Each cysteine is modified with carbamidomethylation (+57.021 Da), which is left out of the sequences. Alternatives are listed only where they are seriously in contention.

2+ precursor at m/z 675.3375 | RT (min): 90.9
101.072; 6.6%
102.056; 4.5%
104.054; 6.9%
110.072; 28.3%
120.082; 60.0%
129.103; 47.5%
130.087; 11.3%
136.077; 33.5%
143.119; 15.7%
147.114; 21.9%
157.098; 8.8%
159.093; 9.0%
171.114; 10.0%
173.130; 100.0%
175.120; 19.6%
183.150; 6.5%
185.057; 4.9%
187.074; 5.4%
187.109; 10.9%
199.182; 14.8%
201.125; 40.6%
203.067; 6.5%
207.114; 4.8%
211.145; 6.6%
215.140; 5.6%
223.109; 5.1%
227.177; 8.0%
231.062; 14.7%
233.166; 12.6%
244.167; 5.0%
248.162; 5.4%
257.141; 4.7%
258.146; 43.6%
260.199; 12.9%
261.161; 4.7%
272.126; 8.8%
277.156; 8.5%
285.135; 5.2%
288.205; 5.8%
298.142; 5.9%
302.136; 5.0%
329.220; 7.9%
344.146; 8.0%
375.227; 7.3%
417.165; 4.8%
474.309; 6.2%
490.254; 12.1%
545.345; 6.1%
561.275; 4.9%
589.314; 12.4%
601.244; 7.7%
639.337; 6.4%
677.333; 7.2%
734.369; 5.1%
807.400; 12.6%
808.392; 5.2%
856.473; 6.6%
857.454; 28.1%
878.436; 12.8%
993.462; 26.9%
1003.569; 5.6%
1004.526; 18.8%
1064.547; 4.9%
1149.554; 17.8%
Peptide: SLGVDAMSVDDLK
How sure: 0.99
PTMs: none
Calculated mass: 1348.6544 Da
Mass error: +4.5 ppm
Bond coverage: 9 of 12
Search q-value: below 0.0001
From protein: Large ribosomal subunit protein uL1 (RPL10A, Q9UVJ4)
Marked peaks: 104.054 = Imm-M, 129.103 = y1-H2O, 130.087 = y1-NH3, 147.114 = y1, 173.130 = a2, 201.125 = b2, 258.146 = b3, 260.199 = y2, 272.126 = int. GVD, 302.136 = int. SVD, 344.146 = int. DDL, 375.227 = y3, 417.165 = int. SVDD, 490.254 = y4, 807.400 = y7, 878.436 = y8, 993.462 = y9, 1149.554 = y11

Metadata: The sample under study is from Candida albicans. Sample details: material: isolated mitochondria; extract: FASP trypsin digest. The digesting enzyme was trypsin. How were the spectra acquired? On LTQ Orbitrap Elite, using HCD.